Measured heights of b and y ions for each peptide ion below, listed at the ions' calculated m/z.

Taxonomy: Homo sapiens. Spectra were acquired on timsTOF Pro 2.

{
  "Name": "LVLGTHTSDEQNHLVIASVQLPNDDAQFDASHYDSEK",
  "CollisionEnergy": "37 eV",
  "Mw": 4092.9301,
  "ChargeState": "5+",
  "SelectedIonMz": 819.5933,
  "msms": [[276.155,5,"y_2"],[326.244,5,"b_3"],[363.187,15,"y_3"],[383.265,3,"b_4"],[389.672,5,"y_6^2+"],[433.188,9,"y_7^2+"],[468.707,5,"y_8^2+"],[478.214,16,"y_4"],[484.313,4,"b_5"],[526.220,5,"y_9^2+"],[599.754,6,"y_10^2+"],[621.372,2,"b_6"],[641.278,12,"y_5"],[663.784,5,"y_11^2+"],[699.302,12,"y_12^2+"],[716.844,14,"b_13^2+"],[722.420,6,"b_7"],[756.815,3,"y_13^2+"],[773.386,10,"b_14^2+"],[778.337,9,"y_6"],[809.452,4,"b_8"],[814.329,9,"y_14^2+"],[822.921,24,"b_15^2+"],[865.369,9,"y_7"],[871.350,16,"y_15^2+"],[879.463,11,"b_16^2+"],[914.981,27,"b_17^2+"],[919.877,100,"y_16^2+"],[924.479,6,"b_9"],[936.406,12,"y_8"],[958.497,30,"b_18^2+"],[976.419,10,"y_17^2+"],[1008.031,3,"b_19^2+"],[1040.448,5,"y_18^2+"],[1051.433,10,"y_9"],[1053.521,4,"b_10"],[1072.061,27,"b_20^2+"],[1089.982,3,"y_19^2+"],[1128.603,4,"b_21^2+"],[1133.498,5,"y_20^2+"],[1181.580,4,"b_11"],[1198.501,5,"y_10"],[1295.623,1,"b_12"],[1326.560,8,"y_11"],[1397.597,4,"y_12"],[1432.682,1,"b_13"],[1512.624,3,"y_13"],[1545.766,2,"b_14"],[1627.651,2,"y_14"],[1644.834,2,"b_15"]]
}

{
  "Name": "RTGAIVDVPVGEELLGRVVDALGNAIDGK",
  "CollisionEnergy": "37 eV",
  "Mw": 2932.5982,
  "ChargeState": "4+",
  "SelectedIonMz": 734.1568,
  "msms": [[319.161,47,"y_3"],[386.215,57,"b_4"],[499.299,66,"b_5"],[533.306,78,"b_11^2+"],[674.347,35,"y_7"],[692.881,57,"y_14^2+"],[713.394,100,"b_7"],[749.423,52,"y_15^2+"],[787.431,7,"y_8"],[812.462,36,"b_8"],[858.468,40,"y_9"],[870.486,40,"y_17^2+"],[931.528,47,"b_18^2+"],[935.007,60,"y_18^2+"],[963.518,76,"y_19^2+"],[973.495,64,"y_10"],[1013.052,39,"y_20^2+"],[1061.579,43,"y_21^2+"],[1065.605,45,"b_11"],[1074.095,42,"b_21^2+"],[1251.687,29,"b_25^2+"]]
}

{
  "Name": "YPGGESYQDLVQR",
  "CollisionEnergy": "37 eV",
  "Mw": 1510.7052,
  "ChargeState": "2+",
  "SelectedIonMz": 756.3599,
  "msms": [[303.178,80,"y_2"],[318.145,71,"b_3"],[402.246,73,"y_3"],[504.209,88,"b_5"],[515.330,82,"y_4"],[591.241,63,"b_6"],[630.357,82,"y_5"],[758.416,63,"y_6"],[921.479,45,"y_7"],[997.390,73,"b_9"],[1008.511,80,"y_8"],[1137.553,36,"y_9"],[1194.575,77,"y_10"],[1251.596,100,"y_11"],[1348.649,13,"y_12"]]
}

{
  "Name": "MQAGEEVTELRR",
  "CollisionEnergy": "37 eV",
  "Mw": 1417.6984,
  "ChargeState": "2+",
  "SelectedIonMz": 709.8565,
  "msms": [[260.106,59,"b_2"],[331.143,100,"b_3"],[573.347,69,"y_4"],[646.250,37,"b_6"],[674.394,32,"y_5"],[745.319,20,"b_7"],[773.463,42,"y_6"],[1031.548,70,"y_8"],[1088.569,32,"y_9"],[1159.607,34,"y_10"],[1244.594,75,"b_11"]]
}

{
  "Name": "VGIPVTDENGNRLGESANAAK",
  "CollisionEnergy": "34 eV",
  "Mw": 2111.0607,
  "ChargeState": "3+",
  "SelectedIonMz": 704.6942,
  "msms": [[270.181,49,"b_3"],[367.234,24,"b_4"],[508.778,37,"y_10^2+"],[561.299,41,"y_6"],[594.310,100,"y_12^2+"],[651.331,71,"y_13^2+"],[773.366,58,"y_15^2+"],[823.890,52,"y_16^2+"],[873.424,19,"y_17^2+"],[921.951,45,"y_18^2+"],[1007.003,33,"y_20^2+"],[1187.613,31,"y_12"],[1545.725,5,"y_15"]]
}

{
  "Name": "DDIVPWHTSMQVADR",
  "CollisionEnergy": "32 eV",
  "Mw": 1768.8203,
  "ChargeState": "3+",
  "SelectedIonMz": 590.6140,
  "msms": [[290.146,77,"y_2"],[361.183,35,"y_3"],[460.251,34,"y_4"],[522.748,98,"y_9^2+"],[540.266,45,"b_5"],[588.310,50,"y_5"],[615.788,65,"y_10^2+"],[655.795,48,"b_11^2+"],[664.314,50,"y_11^2+"],[713.848,100,"y_12^2+"],[719.350,40,"y_6"],[806.383,47,"y_7"],[907.430,53,"y_8"],[964.452,7,"b_8"],[1044.489,48,"y_9"],[1230.568,61,"y_10"]]
}

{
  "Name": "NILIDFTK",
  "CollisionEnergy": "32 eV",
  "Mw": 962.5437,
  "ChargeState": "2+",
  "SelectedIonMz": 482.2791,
  "msms": [[248.160,52,"y_2"],[395.229,61,"y_3"],[510.256,71,"y_4"],[623.340,100,"y_5"],[736.424,47,"y_6"]]
}

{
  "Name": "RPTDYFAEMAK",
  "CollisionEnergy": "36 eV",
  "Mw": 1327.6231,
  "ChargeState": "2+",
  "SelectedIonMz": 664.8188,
  "msms": [[218.150,47,"y_2"],[349.190,29,"y_3"],[470.236,100,"b_4"],[478.233,36,"y_4"],[549.270,28,"y_5"],[633.299,52,"b_5"],[696.339,26,"y_6"],[780.367,20,"b_6"],[851.405,71,"b_7"],[859.402,17,"y_7"],[980.447,55,"b_8"],[1111.488,5,"b_9"],[1182.525,12,"b_10"]]
}

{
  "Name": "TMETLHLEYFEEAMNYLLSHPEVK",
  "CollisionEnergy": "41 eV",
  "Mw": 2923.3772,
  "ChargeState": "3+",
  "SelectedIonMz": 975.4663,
  "msms": [[463.186,100,"b_4"],[472.277,46,"y_4"],[576.270,27,"b_5"],[609.336,56,"y_5"],[696.367,60,"y_6"],[701.363,61,"y_12^2+"],[762.340,93,"b_12^2+"],[809.452,67,"y_7"],[920.400,48,"b_15^2+"],[922.536,70,"y_8"],[1001.932,22,"b_16^2+"],[1085.599,72,"y_9"],[1106.535,40,"y_18^2+"],[1115.016,65,"b_18^2+"],[1118.519,10,"b_9"],[1199.642,23,"y_10"]]
}

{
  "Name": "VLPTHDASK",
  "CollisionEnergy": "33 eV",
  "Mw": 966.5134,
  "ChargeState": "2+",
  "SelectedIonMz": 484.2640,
  "msms": [[305.182,100,"y_3"],[420.209,74,"y_4"],[557.268,82,"y_5"],[658.315,49,"y_6"],[755.368,24,"y_7"]]
}

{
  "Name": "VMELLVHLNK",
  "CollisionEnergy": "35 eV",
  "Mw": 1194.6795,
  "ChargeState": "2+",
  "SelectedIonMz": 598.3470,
  "msms": [[231.116,69,"b_2"],[261.156,74,"y_2"],[360.159,80,"b_3"],[374.240,100,"y_3"],[511.299,63,"y_4"],[586.327,26,"b_5"],[610.367,85,"y_5"],[685.395,60,"b_6"],[723.451,18,"y_6"],[822.454,36,"b_7"],[836.535,73,"y_7"],[965.578,54,"y_8"],[1096.618,65,"y_9"]]
}

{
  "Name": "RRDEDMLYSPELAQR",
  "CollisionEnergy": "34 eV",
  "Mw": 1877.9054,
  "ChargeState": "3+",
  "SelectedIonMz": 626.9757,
  "msms": [[303.178,37,"y_2"],[336.657,59,"b_5^2+"],[357.201,89,"y_6^2+"],[374.215,49,"y_3"],[402.177,100,"b_6^2+"],[428.236,24,"b_3"],[458.719,81,"b_7^2+"],[487.299,41,"y_4"],[540.251,46,"b_8^2+"],[583.767,62,"b_9^2+"],[616.341,60,"y_5"],[696.814,42,"b_11^2+"],[713.394,87,"y_6"],[788.875,66,"b_13^2+"],[800.426,41,"y_7"],[803.346,35,"b_6"],[852.904,52,"b_14^2+"],[861.909,42,"y_14^2+"],[916.431,48,"b_7"],[963.489,49,"y_8"],[1076.573,40,"y_9"],[1207.614,28,"y_10"],[1451.683,7,"y_12"]]
}